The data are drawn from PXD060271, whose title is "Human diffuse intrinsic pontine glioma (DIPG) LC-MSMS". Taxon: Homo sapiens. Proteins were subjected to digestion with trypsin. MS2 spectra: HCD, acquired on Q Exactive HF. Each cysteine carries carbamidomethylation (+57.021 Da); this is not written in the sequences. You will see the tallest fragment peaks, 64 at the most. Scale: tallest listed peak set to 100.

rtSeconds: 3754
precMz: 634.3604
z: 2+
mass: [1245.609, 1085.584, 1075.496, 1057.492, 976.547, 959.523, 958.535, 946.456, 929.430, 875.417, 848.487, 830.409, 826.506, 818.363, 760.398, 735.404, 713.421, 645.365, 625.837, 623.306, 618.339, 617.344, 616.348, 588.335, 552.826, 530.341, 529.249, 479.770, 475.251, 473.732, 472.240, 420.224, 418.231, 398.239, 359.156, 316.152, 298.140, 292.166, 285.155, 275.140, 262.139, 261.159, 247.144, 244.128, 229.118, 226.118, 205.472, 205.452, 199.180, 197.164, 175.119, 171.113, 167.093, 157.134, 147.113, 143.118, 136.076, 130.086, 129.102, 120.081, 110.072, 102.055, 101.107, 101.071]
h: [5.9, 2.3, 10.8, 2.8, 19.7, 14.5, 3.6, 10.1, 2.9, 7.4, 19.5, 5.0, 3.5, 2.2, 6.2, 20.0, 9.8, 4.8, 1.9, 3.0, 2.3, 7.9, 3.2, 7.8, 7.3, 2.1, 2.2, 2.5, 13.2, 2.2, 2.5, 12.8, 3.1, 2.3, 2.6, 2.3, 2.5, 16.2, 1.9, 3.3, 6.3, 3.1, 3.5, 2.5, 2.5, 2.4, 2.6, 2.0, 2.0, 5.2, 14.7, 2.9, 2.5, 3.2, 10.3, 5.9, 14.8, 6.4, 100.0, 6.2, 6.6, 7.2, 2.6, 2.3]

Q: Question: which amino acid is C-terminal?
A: K, lysine.

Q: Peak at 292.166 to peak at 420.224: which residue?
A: Observed 128.058, residue mass 128.059, matched to glutamine (Q).

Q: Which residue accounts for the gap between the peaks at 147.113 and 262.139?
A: The step is 115.026; aspartate (D) has residue mass 115.027 and matches it.

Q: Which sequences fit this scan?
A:
* YKQIFLGGVDK, probability 99%

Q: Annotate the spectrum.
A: 101.071 -> immonium Q, 101.107 -> immonium K, 120.081 -> immonium F, 129.102 -> y1-H2O, 130.086 -> y1-NH3, 136.076 -> immonium Y, 143.118 -> internal LG-CO, 147.113 -> y1, 171.113 -> internal LG, 244.128 -> y2-H2O, 261.159 -> internal IF, 262.139 -> y2, 275.140 -> b2-NH3, 292.166 -> b2, 418.231 -> y4, 420.224 -> b3, 475.251 -> y5, 479.770 -> y9-H2O²⁺, 552.826 -> y10²⁺, 588.335 -> y6, 625.837 -> precursor-NH3²⁺, 735.404 -> y7, 848.487 -> y8, 958.535 -> y9-H2O, 959.523 -> y9-NH3, 976.547 -> y9

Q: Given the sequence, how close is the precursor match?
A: The calculated m/z equals 634.3559; accordingly, the error equals +7.1 ppm.